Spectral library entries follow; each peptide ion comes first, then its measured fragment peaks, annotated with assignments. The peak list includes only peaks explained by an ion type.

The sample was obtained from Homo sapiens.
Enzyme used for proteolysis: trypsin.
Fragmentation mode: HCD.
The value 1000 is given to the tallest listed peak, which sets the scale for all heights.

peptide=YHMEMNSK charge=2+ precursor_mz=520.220
739.3100[1000] <y6>
301.1291[996] <b2>
129.1022[743] <y1-H2O>
110.0715[507] <immonium H>
438.6878[504] <y7++>
147.1125[411] <y1>
136.0756[353] <immonium Y>
273.1341[330] <a2>
130.0862[298] <y1-NH3>
231.1127[278] <y4-H2O++>
608.2671[247] <y5>
479.2275[227] <y4>
348.1865[184] <y3>
234.1446[167] <y2>
432.1702[165] <b3>
102.0552[149] <immonium E>
104.0531[142] <immonium M>
331.1596[93] <y3-NH3>
216.1336[82] <y2-H2O>
462.2004[80] <y4-NH3>
722.2869[65] <y6-NH3>
692.2451[64] <b5>
561.2106[38] <b4>
398.1453[35] <HME internal>
101.1073[34] <immonium K>
429.6817[33] <y7-H2O++>
721.2935[32] <y6-H2O>
Certainty: firm

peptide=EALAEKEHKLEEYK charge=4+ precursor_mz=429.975
468.5764[1000] <y11+++>
310.1755[330] <y2>
129.1022[314] <y1-H2O>
702.3610[297] <y11++>
602.3212[278] <y9++>
506.2722[275] <y12+++>
681.3437[218] <y5>
666.8425[170] <y10++>
473.7525[169] <y7++>
173.0919[167] <a2>
157.1333[166] <AL-CO internal>
425.4720[147] <parent-H2O++++>
379.9548[118] <y12++++>
568.2603[114] <y4>
147.1126[114] <y1>
183.0762[108] <b2-H2O>
657.8370[102] <y10-H2O++>
296.1598[101] <b3-H2O>
201.0867[99] <b2>
529.2680[94] <y8-H2O++>
130.0862[83] <y1-NH3>
444.8968[80] <y10+++>
405.2231[79] <y6++>
185.1282[72] <AL internal>
809.4369[71] <y6>
425.7221[69] <parent-NH3++++>
136.0755[64] <immonium Y>
538.2750[62] <y8++>
401.8830[57] <y9+++>
240.1337[55] <EK-H2O internal>
421.2089[51] <y3-H2O>
946.4971[51] <y7>
380.2056[42] <y12++++ M+1>
458.2237[37] <AEKE internal>
529.9494[33] <y13+++>
550.2513[33] <y4-H2O>
500.2699[33] <KLEE internal>
523.3010[31] <KEHK internal>
110.0714[31] <immonium H>
1075.5408[31] <y8>
292.1650[29] <y2-H2O>
266.1615[29] <HK internal>
693.3533[28] <y11-H2O++>
593.3143[24] <y9-H2O++>
1057.5256[24] <y8-H2O>
695.3506[22] <b12-H2O++>
267.1071[21] <EH internal>
663.3361[20] <y5-H2O>
372.1756[20] <LEE internal>
524.2478[20] <EKEH internal>
243.1336[20] <LE internal>
367.1974[20] <b4-H2O>
258.1441[18] <EK internal>
249.0970[18] <EH-H2O internal>
259.0917[16] <EE internal>
Certainty: firm